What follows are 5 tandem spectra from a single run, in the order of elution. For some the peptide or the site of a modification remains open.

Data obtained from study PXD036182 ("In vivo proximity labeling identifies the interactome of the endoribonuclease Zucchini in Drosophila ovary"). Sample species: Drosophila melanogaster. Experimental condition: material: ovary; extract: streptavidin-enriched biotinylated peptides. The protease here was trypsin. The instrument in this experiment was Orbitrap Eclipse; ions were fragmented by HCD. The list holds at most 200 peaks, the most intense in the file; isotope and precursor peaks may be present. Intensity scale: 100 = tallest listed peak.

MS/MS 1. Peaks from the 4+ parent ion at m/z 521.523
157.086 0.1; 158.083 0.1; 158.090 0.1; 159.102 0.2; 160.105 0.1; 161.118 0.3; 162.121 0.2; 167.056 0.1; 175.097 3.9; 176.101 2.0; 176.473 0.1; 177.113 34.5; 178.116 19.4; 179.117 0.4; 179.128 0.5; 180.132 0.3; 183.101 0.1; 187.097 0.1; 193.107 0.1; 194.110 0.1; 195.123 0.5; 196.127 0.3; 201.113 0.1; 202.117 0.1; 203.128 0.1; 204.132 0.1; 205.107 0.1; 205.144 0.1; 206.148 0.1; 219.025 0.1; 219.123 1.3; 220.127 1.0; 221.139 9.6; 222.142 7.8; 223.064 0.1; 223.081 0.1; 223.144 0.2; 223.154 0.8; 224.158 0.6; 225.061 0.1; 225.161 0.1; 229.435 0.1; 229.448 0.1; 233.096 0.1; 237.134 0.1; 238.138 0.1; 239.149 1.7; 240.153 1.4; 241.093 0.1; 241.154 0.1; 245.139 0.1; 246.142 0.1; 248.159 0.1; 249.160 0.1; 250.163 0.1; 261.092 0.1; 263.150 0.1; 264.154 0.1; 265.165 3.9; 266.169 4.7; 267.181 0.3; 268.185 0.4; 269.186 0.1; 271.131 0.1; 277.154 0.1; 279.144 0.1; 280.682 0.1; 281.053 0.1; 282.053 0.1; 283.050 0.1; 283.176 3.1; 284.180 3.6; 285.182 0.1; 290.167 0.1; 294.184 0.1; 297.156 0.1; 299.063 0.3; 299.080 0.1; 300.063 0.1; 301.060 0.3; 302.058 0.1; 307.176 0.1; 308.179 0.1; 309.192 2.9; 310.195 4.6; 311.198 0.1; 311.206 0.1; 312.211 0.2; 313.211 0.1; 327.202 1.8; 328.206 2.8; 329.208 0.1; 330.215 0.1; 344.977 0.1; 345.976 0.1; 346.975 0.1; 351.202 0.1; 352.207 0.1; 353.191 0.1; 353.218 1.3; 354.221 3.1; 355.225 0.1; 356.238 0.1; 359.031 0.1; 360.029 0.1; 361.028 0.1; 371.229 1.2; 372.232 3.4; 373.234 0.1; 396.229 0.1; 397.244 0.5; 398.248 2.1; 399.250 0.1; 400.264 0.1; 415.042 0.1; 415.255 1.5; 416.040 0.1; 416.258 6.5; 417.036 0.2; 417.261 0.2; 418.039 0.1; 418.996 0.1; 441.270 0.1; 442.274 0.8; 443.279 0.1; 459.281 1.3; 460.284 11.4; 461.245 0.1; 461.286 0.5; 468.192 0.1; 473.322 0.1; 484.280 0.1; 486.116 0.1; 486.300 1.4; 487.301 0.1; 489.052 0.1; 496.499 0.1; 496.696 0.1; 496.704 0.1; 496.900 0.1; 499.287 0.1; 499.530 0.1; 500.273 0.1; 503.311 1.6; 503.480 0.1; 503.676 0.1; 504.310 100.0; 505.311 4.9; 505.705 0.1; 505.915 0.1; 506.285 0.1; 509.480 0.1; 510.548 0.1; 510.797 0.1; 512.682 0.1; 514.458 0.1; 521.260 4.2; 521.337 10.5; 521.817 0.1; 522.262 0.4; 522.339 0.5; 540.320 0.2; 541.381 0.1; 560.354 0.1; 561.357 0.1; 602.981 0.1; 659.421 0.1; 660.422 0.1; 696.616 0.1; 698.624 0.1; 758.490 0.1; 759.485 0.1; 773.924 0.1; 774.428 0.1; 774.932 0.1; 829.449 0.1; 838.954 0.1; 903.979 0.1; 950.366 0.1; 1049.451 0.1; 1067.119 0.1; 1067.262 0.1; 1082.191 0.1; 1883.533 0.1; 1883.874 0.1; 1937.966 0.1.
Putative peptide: YIMESGAKGC(+57.02)EVVVSGKLR - toss-up
Assignments:
a(2)	249.160
a(2) 13C	250.163
b(2)	277.154
y(5)^2	280.682
y(7)-NH3^2	371.229
y(4)	473.322
y(5)	560.354
y(5) 13C	561.357
y(17)^3	602.981
y(6)	659.421
y(6) 13C	660.422
y(7)	758.490
y(15)^2	773.924
y(15)^2 13C	774.428
y(15)^2 13C2	774.932
y(16)-H2O^2	829.449
y(17)^2	903.979

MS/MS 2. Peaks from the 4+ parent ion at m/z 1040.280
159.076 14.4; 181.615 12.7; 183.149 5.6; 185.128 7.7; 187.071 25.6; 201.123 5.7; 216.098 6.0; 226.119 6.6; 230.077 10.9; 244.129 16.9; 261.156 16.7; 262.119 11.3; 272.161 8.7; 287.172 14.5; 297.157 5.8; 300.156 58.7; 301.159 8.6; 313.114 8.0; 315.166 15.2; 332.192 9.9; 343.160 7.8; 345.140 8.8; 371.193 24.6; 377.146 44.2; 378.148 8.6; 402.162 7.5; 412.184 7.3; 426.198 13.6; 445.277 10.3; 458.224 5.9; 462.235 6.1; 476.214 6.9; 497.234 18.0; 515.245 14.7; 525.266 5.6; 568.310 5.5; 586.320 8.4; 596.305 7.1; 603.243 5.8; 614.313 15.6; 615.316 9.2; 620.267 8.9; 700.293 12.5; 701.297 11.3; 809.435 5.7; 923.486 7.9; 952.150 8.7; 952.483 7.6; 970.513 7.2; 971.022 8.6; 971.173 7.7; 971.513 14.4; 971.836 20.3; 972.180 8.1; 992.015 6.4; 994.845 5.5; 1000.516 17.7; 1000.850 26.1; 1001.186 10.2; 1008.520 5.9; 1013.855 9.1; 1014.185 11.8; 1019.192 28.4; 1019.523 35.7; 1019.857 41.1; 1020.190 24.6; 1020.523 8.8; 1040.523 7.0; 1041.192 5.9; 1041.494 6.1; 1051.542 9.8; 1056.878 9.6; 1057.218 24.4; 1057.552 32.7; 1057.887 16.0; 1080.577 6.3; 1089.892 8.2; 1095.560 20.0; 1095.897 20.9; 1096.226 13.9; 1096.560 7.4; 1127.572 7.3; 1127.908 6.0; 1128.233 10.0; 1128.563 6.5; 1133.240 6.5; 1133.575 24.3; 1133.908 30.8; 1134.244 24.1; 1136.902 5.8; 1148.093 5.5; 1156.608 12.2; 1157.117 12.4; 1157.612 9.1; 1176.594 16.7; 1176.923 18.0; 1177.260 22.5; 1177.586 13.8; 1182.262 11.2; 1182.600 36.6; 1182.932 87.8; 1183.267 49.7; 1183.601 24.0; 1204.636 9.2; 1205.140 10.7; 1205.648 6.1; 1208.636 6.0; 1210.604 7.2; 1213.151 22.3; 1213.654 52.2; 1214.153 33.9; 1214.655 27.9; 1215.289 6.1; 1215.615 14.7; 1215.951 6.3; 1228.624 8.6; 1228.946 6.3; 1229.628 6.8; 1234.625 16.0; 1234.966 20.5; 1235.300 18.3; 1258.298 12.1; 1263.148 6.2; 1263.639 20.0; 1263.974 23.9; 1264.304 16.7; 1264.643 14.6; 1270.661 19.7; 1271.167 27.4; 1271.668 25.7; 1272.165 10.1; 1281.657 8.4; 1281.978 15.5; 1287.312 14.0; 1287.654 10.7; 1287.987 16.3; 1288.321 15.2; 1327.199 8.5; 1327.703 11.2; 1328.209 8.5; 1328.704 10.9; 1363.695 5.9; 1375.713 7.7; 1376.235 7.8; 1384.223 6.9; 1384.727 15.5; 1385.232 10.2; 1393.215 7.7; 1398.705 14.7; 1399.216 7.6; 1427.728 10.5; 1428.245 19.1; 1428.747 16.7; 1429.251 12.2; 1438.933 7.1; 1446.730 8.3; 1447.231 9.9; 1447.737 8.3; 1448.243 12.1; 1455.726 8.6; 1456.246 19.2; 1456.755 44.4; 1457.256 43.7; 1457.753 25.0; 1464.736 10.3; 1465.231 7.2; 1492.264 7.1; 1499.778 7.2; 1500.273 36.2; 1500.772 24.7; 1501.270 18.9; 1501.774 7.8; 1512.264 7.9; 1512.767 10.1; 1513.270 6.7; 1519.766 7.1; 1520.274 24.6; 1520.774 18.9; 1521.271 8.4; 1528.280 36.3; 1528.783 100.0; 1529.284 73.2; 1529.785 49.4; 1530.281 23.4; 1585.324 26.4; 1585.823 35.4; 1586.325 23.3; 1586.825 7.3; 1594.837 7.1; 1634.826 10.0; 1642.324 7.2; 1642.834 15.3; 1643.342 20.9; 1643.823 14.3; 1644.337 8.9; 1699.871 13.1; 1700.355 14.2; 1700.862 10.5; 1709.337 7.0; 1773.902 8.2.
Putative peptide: DAIASGVFNDLGSGSNIDLC(+57.02)VIRKGSVEYLRNYELANK - near certain
Assignments:
a(2)	159.076
b(2)	187.071
internal ASG	216.098
y(2)-NH3	244.129
y(2)	261.156
a(3)	272.161
b(3)	300.156
b(3) 13C	301.159
y(3)-NH3	315.166
y(3)	332.192
internal NDL	343.160
b(4)	371.193
internal FND	377.146
internal FND 13C	378.148
y(4)	445.277
b(5)	458.224
internal VFND	476.214
b(6)-H2O	497.234
b(6)	515.245
a(7)	586.320
b(7)-H2O	596.305
b(7)	614.313
b(7) 13C	615.316
y(24)^3	952.150
y(24)^3 13C	952.483
y(16)^2	970.513
y(16)^2 13C	971.022
y(25)^3	971.173
y(25)^3 13C	971.513
y(27)^3	1019.192
y(27)^3 13C	1019.523
y(27)^3 13C2	1019.857
y(27)^3 13C3	1020.190
y(28)^3	1056.878
y(28)^3 13C	1057.218
y(28)^3 13C2	1057.552
y(28)^3 13C3	1057.887
y(30)^3	1133.240
y(30)^3 13C	1133.575
y(30)^3 13C2	1133.908
y(30)^3 13C3	1134.244
y(19)-NH3^2	1148.093
y(19)^2	1156.608
y(19)^2 13C	1157.117
y(19)^2 13C2	1157.612
y(31)^3	1182.262
y(31)^3 13C	1182.600
y(31)^3 13C2	1182.932
y(31)^3 13C3	1183.267
y(20)-NH3^2	1204.636
y(20)-NH3^2 13C	1205.140
y(20)-NH3^2 13C2	1205.648
y(20)^2	1213.151
y(20)^2 13C	1213.654
y(20)^2 13C2	1214.153
y(20)^2 13C3	1214.655
y(32)^3	1215.289
y(32)^3 13C	1215.615
y(32)^3 13C2	1215.951
y(21)^2	1270.661
y(21)^2 13C	1271.167
y(21)^2 13C2	1271.668
y(21)^2 13C3	1272.165
y(22)^2	1327.199
y(22)^2 13C	1327.703
y(22)^2 13C2	1328.209
y(22)^2 13C3	1328.704
y(23)-NH3^2	1375.713
y(23)^2	1384.223
y(23)^2 13C	1384.727
y(23)^2 13C2	1385.232
y(24)^2	1427.728
y(25)^2	1456.246
y(25)^2 13C	1456.755
y(25)^2 13C2	1457.256
y(25)^2 13C3	1457.753
y(26)^2	1499.778
b(29)^2	1519.766
b(29)^2 13C	1520.274
b(29)^2 13C2	1520.774
b(29)^2 13C3	1521.271
y(27)^2	1528.280
y(27)^2 13C	1528.783
y(27)^2 13C2	1529.284
y(27)^2 13C3	1529.785
y(29)^2	1642.324
y(29)^2 13C	1642.834
y(29)^2 13C2	1643.342

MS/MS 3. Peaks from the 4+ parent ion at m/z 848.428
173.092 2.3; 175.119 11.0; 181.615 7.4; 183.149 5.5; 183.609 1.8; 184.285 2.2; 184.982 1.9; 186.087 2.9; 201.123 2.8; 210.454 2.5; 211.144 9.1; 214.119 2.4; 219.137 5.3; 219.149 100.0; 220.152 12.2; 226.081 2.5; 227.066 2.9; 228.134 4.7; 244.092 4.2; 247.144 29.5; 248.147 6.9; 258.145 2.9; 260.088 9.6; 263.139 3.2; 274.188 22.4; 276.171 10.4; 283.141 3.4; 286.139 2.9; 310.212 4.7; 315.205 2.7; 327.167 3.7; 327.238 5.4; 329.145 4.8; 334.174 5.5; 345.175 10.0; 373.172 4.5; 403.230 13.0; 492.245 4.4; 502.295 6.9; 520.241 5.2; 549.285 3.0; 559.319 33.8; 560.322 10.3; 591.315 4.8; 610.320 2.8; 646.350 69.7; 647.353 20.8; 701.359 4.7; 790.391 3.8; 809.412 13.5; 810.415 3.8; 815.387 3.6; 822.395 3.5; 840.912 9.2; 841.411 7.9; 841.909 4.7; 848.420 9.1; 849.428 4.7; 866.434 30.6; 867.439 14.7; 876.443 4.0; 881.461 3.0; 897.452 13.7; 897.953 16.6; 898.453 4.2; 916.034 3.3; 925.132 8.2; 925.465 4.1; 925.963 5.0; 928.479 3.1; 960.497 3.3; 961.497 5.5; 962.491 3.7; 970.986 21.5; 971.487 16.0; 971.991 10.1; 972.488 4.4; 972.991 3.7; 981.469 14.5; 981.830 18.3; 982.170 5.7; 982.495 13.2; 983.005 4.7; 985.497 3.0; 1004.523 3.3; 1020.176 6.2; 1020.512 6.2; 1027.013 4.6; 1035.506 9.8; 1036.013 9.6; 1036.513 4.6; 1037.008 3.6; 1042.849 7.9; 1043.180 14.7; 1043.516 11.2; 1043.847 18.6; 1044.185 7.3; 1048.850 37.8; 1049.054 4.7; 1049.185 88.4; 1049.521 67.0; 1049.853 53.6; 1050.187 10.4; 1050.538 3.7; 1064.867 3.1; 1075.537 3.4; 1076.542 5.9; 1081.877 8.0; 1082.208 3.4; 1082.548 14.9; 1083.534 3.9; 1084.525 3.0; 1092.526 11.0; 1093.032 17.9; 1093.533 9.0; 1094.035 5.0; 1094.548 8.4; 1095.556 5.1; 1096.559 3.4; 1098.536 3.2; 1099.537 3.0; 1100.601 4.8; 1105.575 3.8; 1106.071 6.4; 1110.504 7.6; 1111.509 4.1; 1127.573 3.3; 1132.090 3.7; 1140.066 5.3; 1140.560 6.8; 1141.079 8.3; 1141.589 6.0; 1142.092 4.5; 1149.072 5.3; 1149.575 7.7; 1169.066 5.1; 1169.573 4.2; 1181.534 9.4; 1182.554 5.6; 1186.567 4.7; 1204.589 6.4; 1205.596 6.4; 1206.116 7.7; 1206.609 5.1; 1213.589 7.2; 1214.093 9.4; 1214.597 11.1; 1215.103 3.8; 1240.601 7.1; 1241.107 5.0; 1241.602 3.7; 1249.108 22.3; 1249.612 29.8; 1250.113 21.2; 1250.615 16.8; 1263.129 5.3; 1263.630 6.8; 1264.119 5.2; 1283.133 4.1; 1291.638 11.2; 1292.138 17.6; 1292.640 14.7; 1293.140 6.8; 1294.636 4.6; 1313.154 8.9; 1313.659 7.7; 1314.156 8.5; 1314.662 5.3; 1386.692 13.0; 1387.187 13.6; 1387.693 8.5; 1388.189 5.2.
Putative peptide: FVSDGIFKAELNEFLTRELAEDGYSGVEVR - near certain
Assignments:
y(1)	175.119
a(2)	219.149
a(2) 13C	220.152
internal NE-H2O	226.081
internal LN	228.134
internal NE	244.092
b(2)	247.144
b(2) 13C	248.147
internal SDG	260.088
y(2)	274.188
internal FK	276.171
internal DGI	286.139
b(3)	334.174
internal SDGI	373.172
y(3)	403.230
y(4)	502.295
y(5)	559.319
y(5) 13C	560.322
y(6)	646.350
y(6) 13C	647.353
y(14)^2	790.391
y(7)	809.412
y(7) 13C	810.415
y(15)^2	840.912
y(15)^2 13C	841.411
y(15)^2 13C2	841.909
prec^4	848.420
y(8)	866.434
y(8) 13C	867.439
y(16)^2	897.452
b(16)-NH3^2	897.953
b(16)-NH3^2 13C	898.453
y(17)^2	970.986
y(17)^2 13C	971.487
y(17)^2 13C2	971.991
y(17)^2 13C3	972.488
y(9)	981.469
y(18)^2	1035.506
y(18)^2 13C	1036.013
y(18)^2 13C2	1036.513
y(18)^2 13C3	1037.008
y(28)^3	1048.850
y(28)^3 13C	1049.185
y(28)^3 13C2	1049.521
y(28)^3 13C3	1049.853
b(10)-H2O	1076.542
y(29)^3	1081.877
y(29)^3 13C	1082.208
y(19)-H2O^2	1083.534
y(19)^2	1092.526
y(19)^2 13C	1093.032
y(19)^2 13C2	1093.533
y(19)^2 13C3	1094.035
b(19)^2	1105.575
b(19)^2 13C	1106.071
y(10)	1110.504
y(10) 13C	1111.509
b(20)-H2O^2	1132.090
y(20)-H2O^2	1140.066
y(20)-H2O^2 13C	1140.560
y(20)^2	1149.072
y(20)^2 13C	1149.575
y(11)	1181.534
y(21)-H2O^2	1204.589
y(21)^2	1213.589
y(21)^2 13C	1214.093
y(21)^2 13C2	1214.597
y(21)^2 13C3	1215.103
y(22)-NH3^2	1240.601
y(22)-NH3^2 13C	1241.107
y(22)-NH3^2 13C2	1241.602
y(22)^2	1249.108
y(22)^2 13C	1249.612
y(22)^2 13C2	1250.113
y(22)^2 13C3	1250.615
b(22)^2	1263.129
b(22)^2 13C	1263.630
b(23)-NH3^2	1283.133
b(23)^2	1291.638
b(23)^2 13C	1292.138
b(23)^2 13C2	1292.640
b(23)^2 13C3	1293.140
y(12)	1294.636
y(23)^2	1313.154
y(23)^2 13C	1313.659
y(23)^2 13C2	1314.156
y(23)^2 13C3	1314.662
y(24)^2	1386.692
y(24)^2 13C	1387.187
y(24)^2 13C2	1387.693
y(24)^2 13C3	1388.189

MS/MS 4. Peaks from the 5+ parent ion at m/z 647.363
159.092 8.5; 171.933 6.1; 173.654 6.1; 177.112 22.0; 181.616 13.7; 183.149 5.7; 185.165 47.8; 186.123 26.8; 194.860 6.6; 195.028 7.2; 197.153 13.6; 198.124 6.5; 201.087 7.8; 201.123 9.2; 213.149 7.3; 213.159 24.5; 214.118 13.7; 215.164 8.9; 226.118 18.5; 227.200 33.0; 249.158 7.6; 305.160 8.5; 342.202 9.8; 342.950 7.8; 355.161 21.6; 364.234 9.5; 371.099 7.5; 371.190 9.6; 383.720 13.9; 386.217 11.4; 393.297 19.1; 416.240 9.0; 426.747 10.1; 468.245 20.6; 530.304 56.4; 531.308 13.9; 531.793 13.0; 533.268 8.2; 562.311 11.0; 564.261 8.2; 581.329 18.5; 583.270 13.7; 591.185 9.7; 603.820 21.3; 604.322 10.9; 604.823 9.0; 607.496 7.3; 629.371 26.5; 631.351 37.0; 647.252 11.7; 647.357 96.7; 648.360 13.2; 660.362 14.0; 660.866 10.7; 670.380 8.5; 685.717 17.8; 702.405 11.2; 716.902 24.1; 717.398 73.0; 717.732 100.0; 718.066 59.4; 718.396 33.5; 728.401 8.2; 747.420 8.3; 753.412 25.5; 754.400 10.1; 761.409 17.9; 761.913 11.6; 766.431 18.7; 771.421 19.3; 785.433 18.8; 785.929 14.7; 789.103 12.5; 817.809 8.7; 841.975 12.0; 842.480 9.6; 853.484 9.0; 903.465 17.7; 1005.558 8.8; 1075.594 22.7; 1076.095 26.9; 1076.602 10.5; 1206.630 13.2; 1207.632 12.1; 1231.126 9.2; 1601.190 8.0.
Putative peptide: LVELTNTVNVPQEIIHLIGSGPAAHVAGVAGR - very likely
Assignments:
a(2)	185.165
internal VN-CO	186.123
internal PQ-CO	198.124
internal TV	201.123
b(2)	213.159
internal VN	214.118
internal PQ	226.118
b(3)	342.202
internal PQE	355.161
internal IIH	364.234
internal QEI	371.190
y(8)^2	383.720
internal PQEI	468.245
y(6)	530.304
y(6) 13C	531.308
y(12)^2	531.793
internal PQEII	581.329
y(14)^2	603.820
y(14)^2 13C	604.322
y(14)^2 13C2	604.823
y(7)	629.371
prec^5	647.357
y(15)^2	660.362
y(15)^2 13C	660.866
b(6)	670.380
y(16)^2	716.902
y(22)^3	717.398
y(22)^3 13C	717.732
y(22)^3 13C2	718.066
y(22)^3 13C3	718.396
b(7)-H2O	753.412
b(7)-NH3	754.400
y(8)	766.431
b(7)	771.421
y(17)^2	785.433
y(17)^2 13C	785.929
y(18)^2	841.975
y(18)^2 13C	842.480
y(11)	1005.558
y(22)^2	1075.594
y(22)^2 13C	1076.095
y(22)^2 13C2	1076.602
y(14)	1206.630
y(14) 13C	1207.632

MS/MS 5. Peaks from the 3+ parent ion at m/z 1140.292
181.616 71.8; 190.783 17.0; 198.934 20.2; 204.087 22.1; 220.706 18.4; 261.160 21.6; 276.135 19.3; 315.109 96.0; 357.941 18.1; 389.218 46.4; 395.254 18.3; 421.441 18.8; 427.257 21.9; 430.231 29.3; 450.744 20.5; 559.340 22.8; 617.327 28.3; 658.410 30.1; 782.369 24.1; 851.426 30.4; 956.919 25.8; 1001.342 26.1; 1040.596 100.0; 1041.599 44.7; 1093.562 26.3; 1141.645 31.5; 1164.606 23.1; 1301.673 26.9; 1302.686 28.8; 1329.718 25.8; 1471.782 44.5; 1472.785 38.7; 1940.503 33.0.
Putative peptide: LFQVEYAIEAIKLGSTAIGIC(+57.02)TPEGVVLAVEK - very likely
Assignments:
b(2)	261.160
internal FQ	276.135
b(3)	389.218
internal IEAI	427.257
y(5)	559.340
b(5)	617.327
y(6)	658.410
b(7)	851.426
y(10)	1040.596
y(10) 13C	1041.599
b(9)	1093.562
b(10)	1164.606
y(12)	1301.673
y(12) 13C	1302.686
y(14)	1471.782
y(14) 13C	1472.785